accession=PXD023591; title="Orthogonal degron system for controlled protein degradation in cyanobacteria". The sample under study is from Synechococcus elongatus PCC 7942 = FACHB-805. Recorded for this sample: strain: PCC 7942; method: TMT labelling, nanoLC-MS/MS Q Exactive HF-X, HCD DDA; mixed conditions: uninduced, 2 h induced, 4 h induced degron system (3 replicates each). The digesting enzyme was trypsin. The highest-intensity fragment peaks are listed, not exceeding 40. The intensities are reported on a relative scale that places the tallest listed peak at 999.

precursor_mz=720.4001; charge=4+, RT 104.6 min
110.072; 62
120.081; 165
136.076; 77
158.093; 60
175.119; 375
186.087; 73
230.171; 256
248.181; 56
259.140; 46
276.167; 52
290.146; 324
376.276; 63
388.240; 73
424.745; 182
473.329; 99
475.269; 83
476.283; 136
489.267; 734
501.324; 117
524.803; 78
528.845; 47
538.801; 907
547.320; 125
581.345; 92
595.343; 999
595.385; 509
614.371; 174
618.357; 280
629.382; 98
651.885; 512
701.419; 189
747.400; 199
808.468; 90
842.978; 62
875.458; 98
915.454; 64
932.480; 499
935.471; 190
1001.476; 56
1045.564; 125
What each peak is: 595.343 is b(9)^2+ | 538.801 is b(8)^2+ | 489.267 is b(7)^2+ | 651.885 is b(10)^2+ | 932.480 is y(9) | 175.119 is y(1) | 618.357 is y(6) | 230.171 is intact tag | 747.400 is y(7) | 701.419 is b(11)^2+ | 424.745 is b(6)^2+ | 614.371 is b(4) | 476.283 is y(4) | 547.320 is y(5) | 1045.564 is y(10) | 875.458 is y(8) | 808.468 is b(13)^2+ | 186.087 is internal GQ | 915.454 is y(9)-NH3 | 842.978 is b(14)-H2O^2+ | 110.072 is H immonium | 158.093 is y(1)-NH3 | 276.167 is y(2) | 259.140 is y(2)-NH3
Sequences that fit:
  (+229.16)-EAIAPHEVLLVVDSMIGQEAASLTR - 90%
PTMs: a TMT 6/10/11-plex tag on the N-terminus | Intensity explained: 75% | Bonds covered: 17 of 24 | Protein: Signal recognition particle protein (ffh, Q55311) | Residues: 209-233 | Measured neutral mass: 2877.571 Da | Residues the ladder does not order: E1-A4, P5-H6, V12-D13, S14-M15, S22-L23